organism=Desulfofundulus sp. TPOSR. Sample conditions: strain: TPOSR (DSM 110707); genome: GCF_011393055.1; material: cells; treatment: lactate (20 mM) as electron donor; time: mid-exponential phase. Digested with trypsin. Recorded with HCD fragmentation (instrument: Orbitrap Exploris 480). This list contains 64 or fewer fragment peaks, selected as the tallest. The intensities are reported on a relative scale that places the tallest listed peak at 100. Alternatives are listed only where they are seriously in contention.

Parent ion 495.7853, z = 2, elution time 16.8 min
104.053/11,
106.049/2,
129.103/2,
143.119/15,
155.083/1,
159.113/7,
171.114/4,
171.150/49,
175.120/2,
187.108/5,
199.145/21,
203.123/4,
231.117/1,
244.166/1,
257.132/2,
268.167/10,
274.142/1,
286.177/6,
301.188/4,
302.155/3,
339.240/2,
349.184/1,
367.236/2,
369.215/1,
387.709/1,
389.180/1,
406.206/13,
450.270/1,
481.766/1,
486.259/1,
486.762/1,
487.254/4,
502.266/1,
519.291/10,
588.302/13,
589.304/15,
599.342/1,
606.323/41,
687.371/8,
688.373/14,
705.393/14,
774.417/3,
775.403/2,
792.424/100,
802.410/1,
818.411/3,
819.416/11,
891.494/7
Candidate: VVSVSLGSSR
Match probability: 99%
PTMs: none
Formula: C41H75N13O15
Theoretical neutral mass: 989.5506 Da
Matched intensity: 74%
Cleavages seen: 8 of 9
Precursor neutral mass: 989.556 Da
Labelled peaks:
* 143.119 = int LG-CO
* 159.113 = int VS-CO
* 171.114 = int LG
* 171.150 = a2
* 175.120 = y1
* 187.108 = int VS
* 199.145 = b2
* 268.167 = b3-H2O
* 274.142 = int SVS
* 286.177 = b3
* 349.184 = y3
* 367.236 = b4-H2O
* 387.709 = y8-H2O 2+
* 389.180 = y4-NH3
* 406.206 = y4
* 502.266 = y5-NH3
* 519.291 = y5
* 606.323 = y6
* 705.393 = y7
* 774.417 = y8-H2O
* 775.403 = y8-NH3
* 792.424 = y8
* 891.494 = y9